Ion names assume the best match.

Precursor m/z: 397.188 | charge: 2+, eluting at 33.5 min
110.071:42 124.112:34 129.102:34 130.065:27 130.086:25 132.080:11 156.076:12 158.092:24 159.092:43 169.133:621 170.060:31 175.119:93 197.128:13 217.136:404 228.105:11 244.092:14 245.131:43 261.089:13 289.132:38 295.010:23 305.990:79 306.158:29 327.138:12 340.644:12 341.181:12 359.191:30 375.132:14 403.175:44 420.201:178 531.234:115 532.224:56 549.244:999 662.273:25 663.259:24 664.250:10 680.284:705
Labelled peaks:
- 158.092: y1-NH3
- 175.119: y1
- 217.136: a2
- 244.092: int(EN)
- 245.131: b2
- 261.089: int(ME)
- 289.132: y2-NH3
- 306.158: y2
- 340.644: y5^2
- 375.132: int(MEN)
- 403.175: y3-NH3
- 420.201: y3
- 531.234: y4-H2O
- 549.244: y4
- 662.273: y5-H2O
- 663.259: y5-NH3
- 680.284: y5
Top candidate: LMENMR
ID confidence: 99%
Formula: C31H56N10O10S2; Bond coverage: 5 of 5; From protein: Staphylococcal nuclease domain-containing protein 1 (SND1, Q7KZF4); Organism: Homo sapiens; Neutral mass: 792.361 Da

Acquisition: Species of origin: Homo sapiens. Cleavage enzyme: trypsin. Fragmentation used: HCD.